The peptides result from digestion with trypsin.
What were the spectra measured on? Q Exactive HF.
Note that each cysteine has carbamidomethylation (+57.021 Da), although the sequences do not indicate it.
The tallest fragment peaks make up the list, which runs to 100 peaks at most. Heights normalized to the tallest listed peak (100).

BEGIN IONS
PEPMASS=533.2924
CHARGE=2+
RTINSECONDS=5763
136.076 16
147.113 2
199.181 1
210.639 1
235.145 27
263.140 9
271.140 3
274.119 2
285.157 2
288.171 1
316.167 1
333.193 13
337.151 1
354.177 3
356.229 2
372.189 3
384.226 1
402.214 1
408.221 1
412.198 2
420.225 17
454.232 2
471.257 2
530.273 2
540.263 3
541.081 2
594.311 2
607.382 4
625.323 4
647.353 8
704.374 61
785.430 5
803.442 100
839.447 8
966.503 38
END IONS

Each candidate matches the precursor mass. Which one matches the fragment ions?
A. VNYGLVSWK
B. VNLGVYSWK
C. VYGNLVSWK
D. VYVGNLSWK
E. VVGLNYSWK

Answer D: VYVGNLSWK.

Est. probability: 99%
Annotation:
136.08: immonium Y
147.11: y_1
235.15: a_2
263.14: b_2
271.14: internal VGN
274.12: internal SW
285.16: internal GNL
316.17: y_2-NH3
333.19: y_2
372.19: internal GNLS
384.23: internal VGNL
402.21: y_3-H2O
420.23: y_3
647.35: y_5
704.37: y_6
785.43: y_7-H2O
803.44: y_7
966.50: y_8